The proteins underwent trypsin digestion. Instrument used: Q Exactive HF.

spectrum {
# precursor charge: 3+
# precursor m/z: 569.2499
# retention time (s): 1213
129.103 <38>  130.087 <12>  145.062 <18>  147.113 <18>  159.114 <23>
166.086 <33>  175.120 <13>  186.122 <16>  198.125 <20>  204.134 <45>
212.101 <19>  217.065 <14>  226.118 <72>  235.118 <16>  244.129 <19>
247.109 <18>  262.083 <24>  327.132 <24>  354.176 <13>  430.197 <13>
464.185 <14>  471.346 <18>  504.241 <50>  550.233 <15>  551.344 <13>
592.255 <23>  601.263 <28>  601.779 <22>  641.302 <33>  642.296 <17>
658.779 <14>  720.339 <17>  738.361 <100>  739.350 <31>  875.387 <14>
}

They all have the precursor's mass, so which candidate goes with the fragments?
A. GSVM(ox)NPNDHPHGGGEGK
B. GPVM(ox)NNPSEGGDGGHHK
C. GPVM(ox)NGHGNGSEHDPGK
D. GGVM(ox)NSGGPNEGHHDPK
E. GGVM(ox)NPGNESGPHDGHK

Result: A, GSVM(ox)NPNDHPHGGGEGK. Matched b and y ions stand at 9 for A, 1 for B, 2 for C, 1 for D and 1 for E.

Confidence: 0.99
Peak annotations: 129.103 y1-H2O+, 130.087 y1-NH3+, 145.062 b2+, 147.113 y1+, 186.122 y2-H2O+, 204.134 y2+, 226.118 b3-H2O+, 235.118 int HP, 244.129 b3+, 327.132 int PND, 430.197 y5-NH3+, 504.241 y6+, 592.255 y12-H2O++, 601.263 y12++, 641.302 y7+, 658.779 b13++, 720.339 y8-H2O+, 738.361 y8+